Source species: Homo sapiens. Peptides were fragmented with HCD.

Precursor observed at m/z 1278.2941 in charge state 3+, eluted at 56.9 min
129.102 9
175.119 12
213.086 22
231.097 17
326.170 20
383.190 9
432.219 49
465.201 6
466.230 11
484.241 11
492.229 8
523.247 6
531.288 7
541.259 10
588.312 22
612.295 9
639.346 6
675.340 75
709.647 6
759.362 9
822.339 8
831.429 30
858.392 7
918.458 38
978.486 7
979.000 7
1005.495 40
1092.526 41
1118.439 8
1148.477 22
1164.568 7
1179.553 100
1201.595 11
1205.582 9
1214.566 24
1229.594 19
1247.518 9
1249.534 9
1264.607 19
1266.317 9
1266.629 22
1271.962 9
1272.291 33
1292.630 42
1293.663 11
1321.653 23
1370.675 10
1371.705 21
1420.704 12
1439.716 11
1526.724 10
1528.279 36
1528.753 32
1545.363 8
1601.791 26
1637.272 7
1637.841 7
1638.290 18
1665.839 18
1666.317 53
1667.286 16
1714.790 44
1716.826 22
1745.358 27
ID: (carb)-ASVSSSLSLASQKDC(cam)LAPSTLC(cam)SFISSSSGVSGVGAER - 0.90
Elemental formula: C157H262N46O61S2 | Precursor error: +9.1 ppm | Intensity explained: 44% | Protein: Calcium/calmodulin-dependent protein kinase type 1D (CAMK1D, Q8IU85) | Species: Homo sapiens
Ion assignments:
175.119 y1+
432.219 y4+
531.288 y5+
588.312 y6+
675.340 b7+
831.429 y9+
918.458 y10+
1005.495 y11+
1092.526 y12+
1179.553 y13+
1272.291 parent-H2O+++
1292.630 y14+
1439.716 y15+
1526.724 y16+
1714.790 y34-NH3++